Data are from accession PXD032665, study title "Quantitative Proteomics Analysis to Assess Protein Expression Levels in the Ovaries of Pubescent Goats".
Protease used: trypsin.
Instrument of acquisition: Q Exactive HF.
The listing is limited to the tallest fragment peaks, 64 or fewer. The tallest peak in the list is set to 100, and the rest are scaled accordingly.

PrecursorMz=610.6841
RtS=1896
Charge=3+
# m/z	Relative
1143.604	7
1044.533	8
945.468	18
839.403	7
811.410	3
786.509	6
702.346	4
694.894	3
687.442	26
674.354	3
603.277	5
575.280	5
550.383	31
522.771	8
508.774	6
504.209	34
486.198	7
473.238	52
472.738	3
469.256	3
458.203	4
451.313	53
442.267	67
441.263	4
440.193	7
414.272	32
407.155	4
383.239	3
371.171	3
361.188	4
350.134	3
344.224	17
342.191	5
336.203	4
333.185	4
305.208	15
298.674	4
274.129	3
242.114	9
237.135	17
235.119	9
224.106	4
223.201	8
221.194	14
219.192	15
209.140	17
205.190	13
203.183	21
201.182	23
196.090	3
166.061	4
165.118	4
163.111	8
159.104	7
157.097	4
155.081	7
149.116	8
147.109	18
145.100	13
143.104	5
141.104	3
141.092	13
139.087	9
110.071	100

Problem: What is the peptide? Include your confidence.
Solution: [iTRAQ8plex]-HPGSFDVVHVK[iTRAQ8plex]
Posterior probability: 0.99
Lower-ranked matches: none close

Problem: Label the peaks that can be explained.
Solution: 110.071 = immonium H; 155.081 = internal PG; 209.140 = internal VH-CO; 237.135 = internal VH; 242.114 = internal PGS; 298.674 = b3 2+; 305.208 = tag ion; 333.185 = b4-H2O 2+; 336.203 = internal VVH; 342.191 = b4 2+; 344.224 = y3 2+; 350.134 = internal SFD; 407.155 = internal GSFD; 414.272 = a1; 442.267 = b1; 451.313 = y1; 473.238 = b6 2+; 504.209 = internal PGSFD; 522.771 = b7 2+; 550.383 = y2; 603.277 = internal PGSFDV; 687.442 = y3; 694.894 = y10 2+; 786.509 = y4; 945.468 = b6; 1044.533 = b7; 1143.604 = b8

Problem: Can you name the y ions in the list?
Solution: y1, y2, y3, y4 and y10.

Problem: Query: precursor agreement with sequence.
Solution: Calculated m/z 610.6876 implies an error of -5.7 ppm.

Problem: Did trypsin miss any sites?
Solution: None.